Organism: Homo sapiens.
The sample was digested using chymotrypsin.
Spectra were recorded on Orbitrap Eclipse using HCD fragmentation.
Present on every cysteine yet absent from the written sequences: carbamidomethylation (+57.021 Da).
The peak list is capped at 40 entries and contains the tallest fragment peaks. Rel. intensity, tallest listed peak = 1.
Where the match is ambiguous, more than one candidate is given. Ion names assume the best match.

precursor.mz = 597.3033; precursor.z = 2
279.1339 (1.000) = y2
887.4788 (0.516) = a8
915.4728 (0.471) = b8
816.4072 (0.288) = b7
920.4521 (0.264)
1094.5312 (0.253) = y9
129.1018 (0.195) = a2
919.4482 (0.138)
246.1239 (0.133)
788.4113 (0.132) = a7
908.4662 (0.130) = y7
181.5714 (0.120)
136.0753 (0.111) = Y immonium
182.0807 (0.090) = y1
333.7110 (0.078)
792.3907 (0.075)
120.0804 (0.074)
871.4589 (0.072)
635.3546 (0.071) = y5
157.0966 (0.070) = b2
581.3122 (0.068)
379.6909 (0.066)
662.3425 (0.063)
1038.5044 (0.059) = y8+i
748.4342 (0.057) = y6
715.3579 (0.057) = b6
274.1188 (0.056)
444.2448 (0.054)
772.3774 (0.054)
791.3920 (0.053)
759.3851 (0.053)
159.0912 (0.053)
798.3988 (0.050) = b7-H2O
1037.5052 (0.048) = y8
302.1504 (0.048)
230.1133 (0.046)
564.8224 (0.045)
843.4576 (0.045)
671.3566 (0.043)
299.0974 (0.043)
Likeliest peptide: VGECIRTVPY
Assignment confidence: 99%
Lower-ranked matches: none close
Modified residues: only the fixed ones
Elemental formula: C52H84N14O16S
Calculated mass: 1192.5910 Da
Precursor mass error: +0.8 ppm
Matched intensity: 67%
Bond coverage: 9 of 9
Protein: Presequence protease, mitochondrial (PITRM1, Q5JRX3)
Organism: Homo sapiens
Neutral mass: 1192.592 Da
Order not fixed by the main ion series: none